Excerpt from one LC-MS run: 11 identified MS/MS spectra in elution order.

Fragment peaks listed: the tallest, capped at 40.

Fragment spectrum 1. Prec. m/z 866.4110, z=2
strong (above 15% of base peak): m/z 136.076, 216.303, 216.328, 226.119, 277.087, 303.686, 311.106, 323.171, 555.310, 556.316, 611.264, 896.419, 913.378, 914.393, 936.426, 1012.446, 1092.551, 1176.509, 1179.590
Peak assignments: 611.264 y5, 896.419 y8, 1092.551 y10, 1179.590 y11, 136.076 imm Y
Putative peptide: IYM(ox)ESPVTAIDYDAK (0.90)
Modified residues: oxidation on M3
Calculated mass: 1730.8073 Da
Precursor error: +0.1 ppm
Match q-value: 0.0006

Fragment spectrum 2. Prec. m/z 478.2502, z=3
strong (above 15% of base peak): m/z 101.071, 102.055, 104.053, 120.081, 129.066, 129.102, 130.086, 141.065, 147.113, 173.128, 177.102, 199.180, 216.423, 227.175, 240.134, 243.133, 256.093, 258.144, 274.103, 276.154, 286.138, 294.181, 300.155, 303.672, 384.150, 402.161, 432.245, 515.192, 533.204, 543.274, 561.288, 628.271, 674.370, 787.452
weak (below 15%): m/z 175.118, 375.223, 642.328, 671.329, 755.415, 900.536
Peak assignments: 147.113 y1, 276.154 y2, 375.223 y3, 432.245 y4, 561.288 y5, 674.370 y6, 787.452 y7, 900.536 y8, 129.066 b2, 402.161 b5, 533.204 b6, 129.102 y1-H2O, 130.086 y1-NH3, 258.144 y2-H2O, 543.274 y5-H2O, 384.150 b5-H2O, 515.192 b6-H2O, 628.271 b7-H2O, 101.071 a2, 199.180 II-CO internal, 227.175 II internal, 243.133 IE internal, 256.093 GTD-H2O internal, 274.103 GTD internal, 286.138 EGV internal, 300.155 IEG internal, 102.055 imm E, 104.053 imm M
Putative peptide: GAGTDMIIIEGVEK (0.99)
Modified residues: none
Calculated mass: 1431.7279 Da
Precursor error: +0.6 ppm
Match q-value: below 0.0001
Protein: UDP-N-acetylglucosamine 1-carboxyvinyltransferase 2 (murA2, Q8DT24)

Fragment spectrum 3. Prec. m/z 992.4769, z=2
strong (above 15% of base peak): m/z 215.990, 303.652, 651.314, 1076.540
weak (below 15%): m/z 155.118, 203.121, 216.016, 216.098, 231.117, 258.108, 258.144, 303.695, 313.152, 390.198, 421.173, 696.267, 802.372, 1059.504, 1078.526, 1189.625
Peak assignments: 390.198 y3, 651.314 y5, 1076.540 y9, 1189.625 y10, 231.117 b2, 258.144 y2-NH3, 1059.504 y9-NH3, 203.121 a2, 216.098 SQ internal, 258.108 QE internal, 313.152 PNT internal, 421.173 QEY internal
Putative peptide: VMGSQEYIPNTINFDQK (0.90)
Modified residues: none
Calculated mass: 1982.9408 Da
Precursor error: -0.8 ppm
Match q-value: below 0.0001
Protein: DNA mismatch repair protein MutS (mutS, Q8DRW8)

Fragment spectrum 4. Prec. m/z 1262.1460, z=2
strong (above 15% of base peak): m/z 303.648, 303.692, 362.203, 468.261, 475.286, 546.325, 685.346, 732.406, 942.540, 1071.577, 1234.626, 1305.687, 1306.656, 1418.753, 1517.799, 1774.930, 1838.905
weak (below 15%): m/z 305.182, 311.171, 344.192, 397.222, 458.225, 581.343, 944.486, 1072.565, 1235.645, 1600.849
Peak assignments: 305.182 y3, 362.203 y4, 475.286 y5, 546.325 y6, 732.406 y7, 942.540 y9, 1071.577 y10, 1234.626 y11, 1305.687 y12, 1418.753 y13, 1838.905 y17, 458.225 b5, 685.346 b7, 344.192 y4-H2O, 1774.930 y17-CH4SO, 311.171 b4-H2O, 397.222 PIW internal, 468.261 PIWA internal, 581.343 PIWAI internal
Putative peptide: GLSAEQVSSM(ox)VIAYEPIWAIGTGK (0.99)
Modified residues: oxidation on M10
Calculated mass: 2522.2727 Da
Precursor error: +1.9 ppm
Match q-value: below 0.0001
Protein: Triosephosphate isomerase (tpiA, P72484)

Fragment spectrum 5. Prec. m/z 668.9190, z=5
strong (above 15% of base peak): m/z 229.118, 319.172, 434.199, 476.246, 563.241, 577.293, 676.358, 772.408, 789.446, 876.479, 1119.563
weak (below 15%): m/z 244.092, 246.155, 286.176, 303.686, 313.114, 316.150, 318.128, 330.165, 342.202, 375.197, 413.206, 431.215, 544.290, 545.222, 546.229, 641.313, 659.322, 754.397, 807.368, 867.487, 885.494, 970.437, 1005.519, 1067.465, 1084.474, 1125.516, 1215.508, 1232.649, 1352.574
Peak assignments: 319.172 y3, 434.199 y4, 563.241 y5, 807.368 y7, 970.437 y8, 1084.474 y9, 1215.508 y10, 1352.574 y11, 1067.465 y18^2+, 286.176 b3, 316.150 LSD internal, 342.202 IEV internal
Putative peptide: TALSDIEVIHKDVEGAFYHMNYMLEDGSR (0.90)
Modified residues: none
Calculated mass: 3339.5540 Da
Precursor error: +1.4 ppm
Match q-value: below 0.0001
Protein: Valine--tRNA ligase (valS, Q8DSL1)
Likely also present: DLTTDLLINESIVTTEAR, charge 3, m/z 668.69; its peaks: 229.118 b2, 246.155 y2, 330.165 b3, 375.197 y3, 431.215 b4, 476.246 y4, 577.293 y5, 659.322 b6, 676.358 y6, 772.408 b7, 789.446 y7, 876.479 y8, 885.494 b8, 1005.519 y9, 1119.563 y10, 1232.649 y11

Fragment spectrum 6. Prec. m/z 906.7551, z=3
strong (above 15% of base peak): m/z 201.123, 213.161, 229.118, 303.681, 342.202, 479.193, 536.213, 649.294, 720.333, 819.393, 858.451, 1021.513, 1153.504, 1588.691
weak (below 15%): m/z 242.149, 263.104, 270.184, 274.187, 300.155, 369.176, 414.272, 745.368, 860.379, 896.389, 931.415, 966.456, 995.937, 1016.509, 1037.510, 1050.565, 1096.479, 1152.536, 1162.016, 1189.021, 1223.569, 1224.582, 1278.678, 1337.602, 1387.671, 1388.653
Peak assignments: 479.193 y4, 536.213 y5, 649.294 y6, 720.333 y7, 819.393 y8, 966.456 y9, 1037.510 y10, 1152.536 y11, 1223.569 y12, 1337.602 y13, 1588.691 y16, 860.379 y17^2+, 931.415 y19^2+, 995.937 y20^2+, 1153.504 y23^2+, 1189.021 y24^2+, 229.118 b2, 342.202 b3, 201.123 a2, 242.149 AIG internal, 300.155 IAD internal
Putative peptide: DIIADSIEAAMGGHNADAFVAIGGC(cam)DK (0.99)
Modified residues: carbamidomethylation on C25
Calculated mass: 2717.2425 Da
Precursor error: +0.4 ppm
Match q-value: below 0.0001
Protein: Dihydroxy-acid dehydratase (ilvD, Q8DRT7)

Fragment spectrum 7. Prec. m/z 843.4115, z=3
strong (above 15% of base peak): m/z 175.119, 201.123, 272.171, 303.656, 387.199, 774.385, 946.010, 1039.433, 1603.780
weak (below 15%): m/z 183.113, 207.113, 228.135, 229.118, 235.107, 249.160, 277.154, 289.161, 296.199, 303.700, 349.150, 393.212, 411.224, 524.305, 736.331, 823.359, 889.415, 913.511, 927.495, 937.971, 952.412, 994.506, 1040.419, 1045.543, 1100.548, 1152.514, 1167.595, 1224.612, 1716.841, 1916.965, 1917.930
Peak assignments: 175.119 y1, 387.199 y3, 736.331 y6, 823.359 y7, 1039.433 y9, 1152.514 y10
Putative peptide: TENISNQTVIYILSESFSDPDR (0.90)
Modified residues: none
Calculated mass: 2527.2078 Da
Precursor error: +1.9 ppm
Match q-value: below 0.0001

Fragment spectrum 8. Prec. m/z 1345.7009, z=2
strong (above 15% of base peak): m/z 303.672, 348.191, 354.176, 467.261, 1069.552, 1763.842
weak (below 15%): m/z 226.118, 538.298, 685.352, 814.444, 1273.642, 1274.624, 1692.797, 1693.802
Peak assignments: 685.352 y5, 1069.552 y9, 1273.642 y11, 1692.797 y15, 1763.842 y16, 348.191 b3, 814.444 b7, 226.118 PQ internal, 354.176 PQQ internal, 467.261 LPQQ internal, 538.298 PQQIA internal, 1693.802 y15 isotope
Putative peptide: LAYLPQQIASFNAGFPSTVYEFVK (0.90)
Modified residues: none
Calculated mass: 2689.3792 Da
Precursor error: +3.0 ppm
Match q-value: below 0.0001
Protein: Zinc transport system ATP-binding protein AdcC (IGS65_008675, A0AAX1K1V0)

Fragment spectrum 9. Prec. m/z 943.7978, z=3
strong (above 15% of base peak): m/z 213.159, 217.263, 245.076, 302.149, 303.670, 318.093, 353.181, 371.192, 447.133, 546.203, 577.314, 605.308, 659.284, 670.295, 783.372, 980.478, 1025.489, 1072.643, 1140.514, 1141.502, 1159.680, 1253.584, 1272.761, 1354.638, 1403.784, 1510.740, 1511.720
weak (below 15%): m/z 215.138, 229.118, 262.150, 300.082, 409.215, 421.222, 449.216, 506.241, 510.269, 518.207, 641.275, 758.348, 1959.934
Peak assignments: 262.150 y2, 409.215 y3, 510.269 y4, 670.295 y5, 783.372 y6, 1025.489 y8, 1140.514 y9, 1253.584 y10, 1354.638 y11, 1510.740 y13, 318.093 b3, 447.133 b4, 546.203 b5, 659.284 b6, 758.348 b7, 300.082 b3-H2O, 641.275 b6-H2O, 518.207 a5, 213.159 VL internal, 215.138 TI internal, 229.118 EV internal, 245.076 DE internal, 302.149 PGF internal, 449.216 PGFF internal, 506.241 PGFFG internal, 605.308 PGFFGV internal
Putative peptide: DSDEVLVIPGFFGVTIDNQIC(cam)TFSR (0.99)
Modified residues: carbamidomethylation on C21
Calculated mass: 2828.3691 Da
Precursor error: +0.9 ppm
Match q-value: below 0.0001
Protein: Aspartokinase (IGS65_000050, A0AAX1K2Q1)

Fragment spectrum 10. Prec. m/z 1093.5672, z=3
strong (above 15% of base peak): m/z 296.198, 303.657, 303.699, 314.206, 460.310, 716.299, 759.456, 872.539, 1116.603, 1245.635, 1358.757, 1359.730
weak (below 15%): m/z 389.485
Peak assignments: 460.310 y4, 759.456 y7, 872.539 y8, 1116.603 y10, 1245.635 y11, 314.206 b3, 296.198 b3-H2O
Putative peptide: VTLLQNTDEDIHEVAEILEDEIGLETVLK (0.90)
Modified residues: none
Calculated mass: 3277.6817 Da
Precursor error: -0.6 ppm
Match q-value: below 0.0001
Protein: CRM domain-containing protein (SMU_1800c, Q8DSI5)

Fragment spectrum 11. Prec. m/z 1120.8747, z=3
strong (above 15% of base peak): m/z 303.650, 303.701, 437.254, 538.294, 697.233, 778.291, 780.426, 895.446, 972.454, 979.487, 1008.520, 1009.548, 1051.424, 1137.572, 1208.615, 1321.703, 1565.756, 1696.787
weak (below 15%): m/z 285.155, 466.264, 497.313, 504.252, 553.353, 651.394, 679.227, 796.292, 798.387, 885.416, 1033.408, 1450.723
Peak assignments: 437.254 y3, 538.294 y4, 651.394 y5, 780.426 y6, 895.446 y7, 1008.520 y8, 1137.572 y9, 1208.615 y10, 1321.703 y11, 1450.723 y12, 1696.787 y14, 697.233 b6, 796.292 b7, 1565.756 b15, 679.227 b6-H2O, 778.291 b7-H2O, 1051.424 b10-H2O, 285.155 IGN internal
Putative peptide: SDYDSEVSSVVIGNLVMDELAELDEITYVR (0.90)
Modified residues: none
Calculated mass: 3359.5966 Da
Precursor error: +1.7 ppm
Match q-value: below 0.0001
Protein: Transcriptional repressor NrdR (nrdR, Q8DS88)

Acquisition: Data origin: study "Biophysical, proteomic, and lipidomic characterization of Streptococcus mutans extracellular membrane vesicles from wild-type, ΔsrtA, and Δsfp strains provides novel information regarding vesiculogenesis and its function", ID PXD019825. The biological material was derived from Streptococcus mutans serotype C. Conditions of this sample: material: cytoplasmic membrane; medium: Terleckyj defined medium; genotype: wild type. Enzyme: trypsin. The mass spectrometer was Q Exactive HF.